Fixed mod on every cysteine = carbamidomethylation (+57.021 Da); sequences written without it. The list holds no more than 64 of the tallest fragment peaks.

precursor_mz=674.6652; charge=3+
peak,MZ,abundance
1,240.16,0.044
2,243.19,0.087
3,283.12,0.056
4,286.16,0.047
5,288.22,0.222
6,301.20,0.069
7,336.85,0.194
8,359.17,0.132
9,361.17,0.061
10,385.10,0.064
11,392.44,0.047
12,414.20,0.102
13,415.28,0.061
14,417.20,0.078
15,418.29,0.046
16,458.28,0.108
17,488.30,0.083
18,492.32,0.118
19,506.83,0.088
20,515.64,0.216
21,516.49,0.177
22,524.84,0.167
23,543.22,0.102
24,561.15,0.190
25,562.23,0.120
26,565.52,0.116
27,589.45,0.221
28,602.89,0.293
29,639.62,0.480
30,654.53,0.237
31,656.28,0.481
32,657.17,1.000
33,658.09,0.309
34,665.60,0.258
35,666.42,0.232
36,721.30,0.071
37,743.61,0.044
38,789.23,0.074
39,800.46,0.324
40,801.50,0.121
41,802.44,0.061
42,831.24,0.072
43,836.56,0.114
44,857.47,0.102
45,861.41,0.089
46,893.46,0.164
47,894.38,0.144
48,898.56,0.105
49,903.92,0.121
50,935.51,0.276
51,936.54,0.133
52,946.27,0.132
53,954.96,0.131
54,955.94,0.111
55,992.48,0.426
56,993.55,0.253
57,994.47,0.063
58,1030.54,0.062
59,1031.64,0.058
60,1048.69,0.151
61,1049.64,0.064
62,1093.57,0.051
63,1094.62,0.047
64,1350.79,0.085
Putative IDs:
#1 [+27.9949]-FESQYPIVTEQPSAEIR	70%
#2 FES[+27.9949]QYPIVTEQPSAEIR	15%
Localization is not certain.
From protein: SWI/SNF global transcription activator complex subunit SWP82 (SWP82, P43554) | Observed mass: 2020.974 Da
Peak assignments, taking the likeliest candidate: y2 at 288.22, y6++ at 336.85, y3 at 417.20, y4 at 488.30, a4 at 492.32, y9-H2O++ at 506.83, y9++ at 515.64, y10++ at 565.52, b10-H2O++ at 602.89, y7 at 800.46, y7 13C at 801.50, b7 at 893.46, b8 at 992.48, b8 13C at 993.55, y9 at 1030.54, b9 at 1093.57, b11 at 1350.79

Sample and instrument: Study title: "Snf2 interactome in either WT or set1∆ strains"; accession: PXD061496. Origin (species): Saccharomyces cerevisiae. Sample details: material: Snf2-GFP affinity purification; extract: GFP nanobody pull-down, in-gel trypsin digest. The peptides come from proteins digested with trypsin. What were the spectra measured on? Orbitrap Fusion. Low-resolution MS/MS; allow 0.5 m/z on fragment masses.